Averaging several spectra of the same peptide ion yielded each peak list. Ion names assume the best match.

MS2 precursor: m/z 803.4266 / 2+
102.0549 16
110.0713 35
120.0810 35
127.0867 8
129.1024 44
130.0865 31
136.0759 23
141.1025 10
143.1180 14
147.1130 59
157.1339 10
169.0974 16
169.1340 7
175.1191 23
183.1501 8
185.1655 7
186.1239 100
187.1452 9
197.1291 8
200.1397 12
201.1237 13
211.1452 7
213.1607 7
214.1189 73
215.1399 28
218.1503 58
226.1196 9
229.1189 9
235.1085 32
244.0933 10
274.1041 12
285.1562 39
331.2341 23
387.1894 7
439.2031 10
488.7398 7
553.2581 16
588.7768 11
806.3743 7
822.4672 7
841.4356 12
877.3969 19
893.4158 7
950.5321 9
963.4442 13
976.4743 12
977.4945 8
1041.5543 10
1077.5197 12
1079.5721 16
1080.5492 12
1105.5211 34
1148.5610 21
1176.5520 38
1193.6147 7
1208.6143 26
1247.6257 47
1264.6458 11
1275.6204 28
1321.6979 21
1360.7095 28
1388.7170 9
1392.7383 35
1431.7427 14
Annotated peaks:
ion	m/z
y1	147.11
y2	218.15
y3	331.23
y10	1079.57
y11	1208.61
y12	1321.70
y13	1392.74
b2	214.12
b3	285.16
b7	806.37
b8	877.40
b9	976.47
b10	1105.52
b11	1176.55
b12	1275.62
b13	1388.72
y1-H2O	129.10
y1-NH3	130.09
y2-H2O	200.14
y2-NH3	201.12
a2	186.12
a10	1077.52
a11	1148.56
a12	1247.63
a13	1360.71
int VL-CO	185.17
int VL	213.16
int VE	229.12
immonium E	102.05
Candidates:
- NVALEEQAVEAVLAK plus a sodium ion in place of a proton (+21.982 Da), site not determined	near certain, 99%
Species: Escherichia coli

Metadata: Species sampled: Escherichia coli. The technique used to fragment the peptides was HCD.